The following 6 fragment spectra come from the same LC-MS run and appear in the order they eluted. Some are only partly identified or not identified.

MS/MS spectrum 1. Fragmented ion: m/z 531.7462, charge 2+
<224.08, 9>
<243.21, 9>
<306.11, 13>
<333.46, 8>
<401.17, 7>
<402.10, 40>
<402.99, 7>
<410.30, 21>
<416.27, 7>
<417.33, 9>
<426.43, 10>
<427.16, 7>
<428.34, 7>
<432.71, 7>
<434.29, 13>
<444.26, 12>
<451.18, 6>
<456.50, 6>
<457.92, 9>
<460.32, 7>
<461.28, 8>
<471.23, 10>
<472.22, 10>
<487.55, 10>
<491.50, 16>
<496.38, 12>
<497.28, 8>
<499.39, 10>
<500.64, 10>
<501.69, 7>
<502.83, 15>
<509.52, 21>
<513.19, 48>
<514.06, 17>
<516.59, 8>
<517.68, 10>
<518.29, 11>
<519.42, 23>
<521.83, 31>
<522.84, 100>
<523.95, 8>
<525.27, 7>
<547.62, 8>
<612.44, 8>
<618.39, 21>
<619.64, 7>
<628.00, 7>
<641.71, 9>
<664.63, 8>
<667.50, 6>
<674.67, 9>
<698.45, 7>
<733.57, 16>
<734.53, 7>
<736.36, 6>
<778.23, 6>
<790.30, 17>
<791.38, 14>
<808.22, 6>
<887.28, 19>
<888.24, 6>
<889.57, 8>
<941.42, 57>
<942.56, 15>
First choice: C(pam)PGDAITGEK isolated at M+1
Chance of being right: 0.90
Competing matches: none close
Assigned peaks: 333.46 is y(3), 417.33 is y(4)-NH3, 434.29 is y(4), 444.26 is b(4), 521.83 is parent-H2O^2, 618.39 is y(6), 733.57 is y(7), 734.53 is y(7) isotope, 790.30 is y(8)

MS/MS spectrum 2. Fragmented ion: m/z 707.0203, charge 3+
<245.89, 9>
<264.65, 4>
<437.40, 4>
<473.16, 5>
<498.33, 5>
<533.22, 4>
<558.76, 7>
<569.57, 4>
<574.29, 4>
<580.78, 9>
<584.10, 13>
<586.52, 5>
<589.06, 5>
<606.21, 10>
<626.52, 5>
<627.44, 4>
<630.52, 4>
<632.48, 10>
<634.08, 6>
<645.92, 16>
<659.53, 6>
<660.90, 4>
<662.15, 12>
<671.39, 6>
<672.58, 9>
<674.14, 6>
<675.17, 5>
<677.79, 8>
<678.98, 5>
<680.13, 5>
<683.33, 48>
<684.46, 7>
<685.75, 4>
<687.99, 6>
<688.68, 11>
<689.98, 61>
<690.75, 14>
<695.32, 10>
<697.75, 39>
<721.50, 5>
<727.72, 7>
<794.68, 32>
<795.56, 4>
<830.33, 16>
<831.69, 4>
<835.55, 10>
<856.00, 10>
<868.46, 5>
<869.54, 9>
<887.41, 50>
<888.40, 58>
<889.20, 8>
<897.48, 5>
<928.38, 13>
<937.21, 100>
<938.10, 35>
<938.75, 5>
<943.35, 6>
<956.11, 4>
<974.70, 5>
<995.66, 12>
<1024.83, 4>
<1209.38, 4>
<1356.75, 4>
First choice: AC(pam)VDAGWVEKDRQVGQTGK isolated at M+1
Chance of being right: 0.90
Competing matches: none close
Assigned peaks: 245.89 is y(5)^2 or b(2), 473.16 is y(5)-NH3, 558.76 is y(10)^2, 672.58 is y(12)^2, 683.33 is y(18)^3, 794.68 is y(14)^2, 830.33 is y(15)^2, 887.41 is y(16)^2, 928.38 is y(17)-H2O^2 or y(17)-NH3^2, 937.21 is y(17)^2

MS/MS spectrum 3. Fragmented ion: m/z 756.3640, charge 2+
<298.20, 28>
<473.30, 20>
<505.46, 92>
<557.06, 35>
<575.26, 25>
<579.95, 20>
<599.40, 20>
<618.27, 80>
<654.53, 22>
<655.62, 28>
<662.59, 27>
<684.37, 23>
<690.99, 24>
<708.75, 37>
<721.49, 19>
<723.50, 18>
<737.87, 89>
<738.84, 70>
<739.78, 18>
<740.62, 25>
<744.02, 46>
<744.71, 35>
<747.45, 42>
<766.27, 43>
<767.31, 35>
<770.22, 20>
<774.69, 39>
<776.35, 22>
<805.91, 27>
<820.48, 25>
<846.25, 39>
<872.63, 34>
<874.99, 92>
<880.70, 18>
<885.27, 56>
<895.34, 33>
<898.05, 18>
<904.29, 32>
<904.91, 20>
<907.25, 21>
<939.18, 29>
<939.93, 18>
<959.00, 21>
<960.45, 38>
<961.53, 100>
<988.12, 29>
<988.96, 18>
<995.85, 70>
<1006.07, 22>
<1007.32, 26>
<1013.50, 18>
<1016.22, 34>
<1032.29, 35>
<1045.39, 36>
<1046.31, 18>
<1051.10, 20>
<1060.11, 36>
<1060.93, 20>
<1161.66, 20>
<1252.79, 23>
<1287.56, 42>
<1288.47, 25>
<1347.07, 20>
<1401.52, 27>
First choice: EGYEADDIIGTLSK isolated at M+1
Chance of being right: 0.99
Competing matches: none close
Assigned peaks: 505.46 is y(5), 618.27 is y(6), 846.25 is y(8), 961.53 is y(9), 1032.29 is y(10), 1045.39 is b(10)-H2O, 1046.31 is b(10)-H2O isotope, 1161.66 is y(11)

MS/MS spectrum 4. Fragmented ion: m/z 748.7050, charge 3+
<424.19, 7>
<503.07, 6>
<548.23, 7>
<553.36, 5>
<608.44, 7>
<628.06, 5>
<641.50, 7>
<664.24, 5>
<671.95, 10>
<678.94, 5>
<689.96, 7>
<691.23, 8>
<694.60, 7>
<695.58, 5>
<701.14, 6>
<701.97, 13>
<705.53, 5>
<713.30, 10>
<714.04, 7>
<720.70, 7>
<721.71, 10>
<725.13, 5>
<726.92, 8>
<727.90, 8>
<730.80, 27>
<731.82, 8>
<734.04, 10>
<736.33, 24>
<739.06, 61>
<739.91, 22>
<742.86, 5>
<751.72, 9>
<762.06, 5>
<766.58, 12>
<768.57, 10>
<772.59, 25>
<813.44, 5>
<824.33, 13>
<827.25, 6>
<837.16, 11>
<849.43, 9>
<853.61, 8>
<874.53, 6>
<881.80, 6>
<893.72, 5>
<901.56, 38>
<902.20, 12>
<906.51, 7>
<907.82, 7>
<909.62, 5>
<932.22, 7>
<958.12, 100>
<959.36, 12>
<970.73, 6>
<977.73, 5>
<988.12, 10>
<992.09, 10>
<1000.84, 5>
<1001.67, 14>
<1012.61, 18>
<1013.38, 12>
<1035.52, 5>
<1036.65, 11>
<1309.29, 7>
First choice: ATGVLEEYEENGKPYFQLR isolated at M+1
Chance of being right: 0.35
Competing matches: ATGVLEEYEENGKPYFQ(deam)LR [0.25]; ATGVLEEYEEN(deam)GKPYFQLR [0.10]; anything else [0.30]
Either deamidation, or the instrument picked a heavier isotope.
Assigned peaks (top candidate): 424.19 is b(5)-H2O, 691.23 is y(11)^2 or y(17)^3, 701.97 is b(13)-H2O^2, 772.59 is y(12)^2, 837.16 is y(13)^2, 901.56 is y(14)^2, 958.12 is y(15)^2

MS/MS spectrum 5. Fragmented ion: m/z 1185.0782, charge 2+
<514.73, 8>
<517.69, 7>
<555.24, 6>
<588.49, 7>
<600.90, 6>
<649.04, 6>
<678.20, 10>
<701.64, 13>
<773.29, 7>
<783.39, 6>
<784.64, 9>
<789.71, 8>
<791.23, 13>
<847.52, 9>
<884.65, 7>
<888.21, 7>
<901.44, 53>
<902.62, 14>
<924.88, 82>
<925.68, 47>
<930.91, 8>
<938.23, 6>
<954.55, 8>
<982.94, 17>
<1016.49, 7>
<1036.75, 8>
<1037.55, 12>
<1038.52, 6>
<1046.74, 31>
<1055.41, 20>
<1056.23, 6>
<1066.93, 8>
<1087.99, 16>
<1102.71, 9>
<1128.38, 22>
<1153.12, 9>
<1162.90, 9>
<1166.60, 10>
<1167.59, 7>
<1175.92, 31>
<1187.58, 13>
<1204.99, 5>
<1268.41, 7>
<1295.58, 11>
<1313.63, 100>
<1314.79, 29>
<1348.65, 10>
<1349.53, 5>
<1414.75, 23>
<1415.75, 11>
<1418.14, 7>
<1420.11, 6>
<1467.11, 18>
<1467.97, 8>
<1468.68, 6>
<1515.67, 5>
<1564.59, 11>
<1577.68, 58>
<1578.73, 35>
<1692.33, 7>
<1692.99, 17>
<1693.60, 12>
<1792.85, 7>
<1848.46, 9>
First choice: IYGADGVDYTPEADAEIARLTK isolated at M+1
Chance of being right: 0.99
Competing matches: none close
Assigned peaks: 588.49 is y(5), 701.64 is y(6), 773.29 is b(8)-H2O, 789.71 is y(14)^2, 791.23 is b(8), 884.65 is y(8)-NH3, 901.44 is y(8), 902.62 is y(8) isotope, 924.88 is y(17)^2, 954.55 is b(9), 982.94 is y(18)^2, 1016.49 is y(9), 1037.55 is b(10)-H2O or y(20)-H2O^2, 1046.74 is y(20)^2, 1055.41 is b(10), 1056.23 is b(10) isotope, 1128.38 is y(21)^2, 1175.92 is parent-H2O^2, 1295.58 is y(12)-H2O, 1313.63 is y(12), 1314.79 is y(12) isotope, 1414.75 is y(13), 1415.75 is y(13) isotope, 1577.68 is y(14), 1578.73 is y(14) isotope, 1692.99 is y(15)

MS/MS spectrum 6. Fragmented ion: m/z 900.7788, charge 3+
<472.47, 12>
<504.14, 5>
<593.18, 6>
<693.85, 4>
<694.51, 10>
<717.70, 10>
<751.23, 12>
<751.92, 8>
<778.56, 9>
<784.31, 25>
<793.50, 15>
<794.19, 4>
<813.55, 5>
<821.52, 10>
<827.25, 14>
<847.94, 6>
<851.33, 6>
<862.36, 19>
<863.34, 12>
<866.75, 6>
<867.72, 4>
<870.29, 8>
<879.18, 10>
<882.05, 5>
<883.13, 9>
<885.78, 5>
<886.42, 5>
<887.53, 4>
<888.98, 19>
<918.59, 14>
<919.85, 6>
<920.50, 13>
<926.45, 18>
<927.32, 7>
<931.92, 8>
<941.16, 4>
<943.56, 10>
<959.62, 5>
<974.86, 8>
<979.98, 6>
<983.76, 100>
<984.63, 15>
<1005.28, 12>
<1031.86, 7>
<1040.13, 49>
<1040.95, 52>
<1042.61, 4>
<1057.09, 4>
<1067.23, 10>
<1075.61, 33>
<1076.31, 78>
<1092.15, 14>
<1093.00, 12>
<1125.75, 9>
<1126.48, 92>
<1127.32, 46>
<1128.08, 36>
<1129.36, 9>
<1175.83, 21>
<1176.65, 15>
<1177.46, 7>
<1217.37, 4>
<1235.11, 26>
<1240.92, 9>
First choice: GYEVTAIN(deam)EHGEVIEDLAERIEGR
Chance of being right: 0.80
Competing matches: GYEVTAINEHGEVIEDLAERIEGR isolated at M+1 [0.10]
Either deamidation, or the instrument picked a heavier isotope.
Assigned peaks (top candidate): 472.47 is y(8)^2, 793.50 is y(14)^2, 862.36 is y(15)^2, 926.45 is y(16)^2 or y(8)-NH3, 943.56 is y(8), 983.76 is y(17)^2, 1040.95 is y(18)^2, 1067.23 is y(19)-H2O^2, 1076.31 is y(19)^2, 1126.48 is y(20)^2, 1235.11 is b(22)^2, 1240.92 is y(22)^2

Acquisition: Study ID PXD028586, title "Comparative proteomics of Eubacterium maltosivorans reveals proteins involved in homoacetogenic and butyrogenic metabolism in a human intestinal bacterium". Species sampled: Eubacterium maltosivorans. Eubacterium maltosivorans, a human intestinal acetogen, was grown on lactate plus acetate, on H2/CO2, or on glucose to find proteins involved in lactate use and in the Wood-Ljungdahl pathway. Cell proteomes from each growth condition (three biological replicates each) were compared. The proteins underwent trypsin digestion. Spectra were recorded on LTQ Orbitrap using CID fragmentation. Fragments were measured at unit resolution, so match them within 0.5 m/z.